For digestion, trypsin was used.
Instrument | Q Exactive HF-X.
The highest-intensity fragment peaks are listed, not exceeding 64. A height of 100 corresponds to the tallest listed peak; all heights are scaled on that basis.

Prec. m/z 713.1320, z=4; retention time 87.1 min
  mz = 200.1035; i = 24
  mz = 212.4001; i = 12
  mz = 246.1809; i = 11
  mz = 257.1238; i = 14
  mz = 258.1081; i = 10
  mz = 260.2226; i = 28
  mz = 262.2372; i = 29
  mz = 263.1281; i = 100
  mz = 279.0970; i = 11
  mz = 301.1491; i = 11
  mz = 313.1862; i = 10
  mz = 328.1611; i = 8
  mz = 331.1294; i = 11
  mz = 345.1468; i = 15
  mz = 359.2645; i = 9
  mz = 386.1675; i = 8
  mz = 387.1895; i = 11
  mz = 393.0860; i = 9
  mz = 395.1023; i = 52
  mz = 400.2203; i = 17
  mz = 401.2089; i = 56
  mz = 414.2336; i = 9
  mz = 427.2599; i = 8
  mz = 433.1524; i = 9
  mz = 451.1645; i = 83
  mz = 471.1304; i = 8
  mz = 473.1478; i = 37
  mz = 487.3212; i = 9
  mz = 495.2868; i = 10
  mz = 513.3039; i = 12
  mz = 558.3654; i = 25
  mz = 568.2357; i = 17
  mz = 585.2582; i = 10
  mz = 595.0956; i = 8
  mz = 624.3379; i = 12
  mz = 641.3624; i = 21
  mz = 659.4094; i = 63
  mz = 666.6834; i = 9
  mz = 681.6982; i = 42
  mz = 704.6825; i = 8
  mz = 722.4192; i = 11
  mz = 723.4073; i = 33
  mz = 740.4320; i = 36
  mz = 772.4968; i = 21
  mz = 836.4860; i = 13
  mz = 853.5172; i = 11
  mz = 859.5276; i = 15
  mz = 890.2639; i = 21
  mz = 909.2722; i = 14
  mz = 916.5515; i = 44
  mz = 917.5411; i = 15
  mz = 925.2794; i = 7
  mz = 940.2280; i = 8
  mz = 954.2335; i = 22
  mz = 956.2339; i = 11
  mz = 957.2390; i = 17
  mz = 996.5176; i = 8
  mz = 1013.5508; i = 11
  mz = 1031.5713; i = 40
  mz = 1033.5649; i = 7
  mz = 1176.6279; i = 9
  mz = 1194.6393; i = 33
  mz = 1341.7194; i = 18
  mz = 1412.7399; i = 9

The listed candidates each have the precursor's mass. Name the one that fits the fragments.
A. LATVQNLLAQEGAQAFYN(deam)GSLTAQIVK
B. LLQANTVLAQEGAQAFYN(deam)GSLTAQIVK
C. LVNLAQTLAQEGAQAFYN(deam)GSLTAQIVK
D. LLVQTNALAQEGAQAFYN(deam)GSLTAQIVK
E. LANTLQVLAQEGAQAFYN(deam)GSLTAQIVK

LANTLQVLAQEGAQAFYN(deam)GSLTAQIVK, choice E.

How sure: 99%
Assignments: y(2) at 246.1809, internal GAQ at 257.1238, internal EGA at 258.1081, internal TAQ at 301.1491, internal LAQ at 313.1862, internal GAQA at 328.1611, y(3) at 359.2645, internal AQEG at 386.1675, b(4) at 400.2203, internal LTAQ at 414.2336, y(4) at 487.3212, b(5)-H2O at 495.2868, b(5) at 513.3039, y(5) at 558.3654, b(6)-NH3 at 624.3379, b(6) at 641.3624, y(6) at 659.4094, b(7)-H2O at 722.4192, b(7)-NH3 at 723.4073, b(7) at 740.4320, y(7) at 772.4968, b(8)-NH3 at 836.4860, b(8) at 853.5172, y(8) at 859.5276, y(9) at 916.5515, y(10)-H2O at 1013.5508, y(10) at 1031.5713, y(11)-H2O at 1176.6279, y(11) at 1194.6393, y(12) at 1341.7194, y(13) at 1412.7399